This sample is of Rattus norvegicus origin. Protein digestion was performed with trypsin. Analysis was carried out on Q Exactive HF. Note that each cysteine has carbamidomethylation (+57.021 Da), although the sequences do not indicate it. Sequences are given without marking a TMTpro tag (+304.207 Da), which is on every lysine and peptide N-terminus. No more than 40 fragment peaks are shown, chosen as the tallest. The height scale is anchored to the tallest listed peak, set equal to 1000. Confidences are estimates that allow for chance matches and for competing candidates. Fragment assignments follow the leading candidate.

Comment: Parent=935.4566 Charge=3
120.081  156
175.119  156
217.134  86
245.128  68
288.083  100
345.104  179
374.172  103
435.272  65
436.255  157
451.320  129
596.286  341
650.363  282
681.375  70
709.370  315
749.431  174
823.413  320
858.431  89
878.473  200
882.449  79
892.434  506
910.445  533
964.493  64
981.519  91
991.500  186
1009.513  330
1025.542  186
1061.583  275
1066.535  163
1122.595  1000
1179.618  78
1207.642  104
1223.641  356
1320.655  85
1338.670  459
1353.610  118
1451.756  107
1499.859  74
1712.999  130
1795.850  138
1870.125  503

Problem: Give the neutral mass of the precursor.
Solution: Subtract 1.00728 from the m/z and multiply the result by 3: 2803.348 Da.

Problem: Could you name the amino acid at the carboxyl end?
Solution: R, that is, arginine.

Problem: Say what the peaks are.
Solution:
mz,ion
175.12,y1
435.27,y3
650.36,y5
749.43,y6
878.47,y7
1025.54,y8
1122.60,y9
1223.64,y10
1338.67,y11
1451.76,y12
1795.85,y16
436.26,b1
596.29,b2
709.37,b3
823.41,b4
910.45,b5
1009.51,b6
1066.54,b7
1353.61,b10
1320.66,y11-H2O
892.43,b5-H2O
991.50,b6-H2O
681.38,a3
882.45,a5
981.52,a6
217.13,internal PF-CO
245.13,internal PF
288.08,internal N[Deamidated]GD
345.10,internal GN[Deamidated]GD
374.17,internal PFE
120.08,imm. F

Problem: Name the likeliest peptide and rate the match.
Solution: MCINSVGN[Deamidated]GDIDTPFEVSQFLR
Est. probability: 0.90

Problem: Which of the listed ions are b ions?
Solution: b1, b2, b3, b4, b5, b6, b7 and b10.

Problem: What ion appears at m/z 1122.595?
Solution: m/z 1122.595 is y9: the last 9 residues (PFEVSQFLR), charge 1+.